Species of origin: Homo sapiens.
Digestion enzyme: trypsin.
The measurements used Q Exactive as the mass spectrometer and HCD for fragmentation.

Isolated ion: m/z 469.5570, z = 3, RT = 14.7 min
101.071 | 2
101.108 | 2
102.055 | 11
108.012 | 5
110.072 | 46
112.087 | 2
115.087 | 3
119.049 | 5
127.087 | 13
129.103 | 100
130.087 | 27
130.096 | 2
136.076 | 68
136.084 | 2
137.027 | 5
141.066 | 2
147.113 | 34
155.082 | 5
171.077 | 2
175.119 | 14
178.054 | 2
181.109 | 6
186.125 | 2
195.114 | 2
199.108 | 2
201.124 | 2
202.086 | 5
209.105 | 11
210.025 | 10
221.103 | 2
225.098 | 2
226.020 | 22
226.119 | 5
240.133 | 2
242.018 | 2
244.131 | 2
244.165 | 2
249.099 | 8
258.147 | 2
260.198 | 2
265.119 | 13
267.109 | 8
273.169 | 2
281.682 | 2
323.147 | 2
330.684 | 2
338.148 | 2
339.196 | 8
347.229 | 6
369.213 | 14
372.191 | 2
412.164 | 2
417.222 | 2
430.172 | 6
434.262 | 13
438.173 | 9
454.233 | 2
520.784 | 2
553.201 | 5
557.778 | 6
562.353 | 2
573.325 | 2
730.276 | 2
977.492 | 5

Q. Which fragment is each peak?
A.
  147.11 y_1
  260.20 y_2
  347.23 y_3
  434.26 y_4
  562.35 y_5
  281.68 y_5++
  339.20 y_6++
  977.49 y_9
  557.78 y_10++
  372.19 y_10+++
  430.17 b_3
  730.28 b_6
  129.10 y_1-H2O
  130.09 y_1-NH3
  273.17 y_5-NH3++
  330.68 y_6-NH3++
  412.16 b_3-H2O
  265.12 a_2
  181.11 internal HA-CO
  201.12 internal SL
  209.11 internal HA
  244.13 internal DK
  249.10 internal EH-H2O
  267.11 internal EH
  323.15 internal HAN
  338.15 internal EHA
  438.17 internal HAND
  101.11 K immonium
  102.06 E immonium
  110.07 H immonium
  136.08 Y immonium

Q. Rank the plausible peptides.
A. YEHANDDKSSLK, probability 99%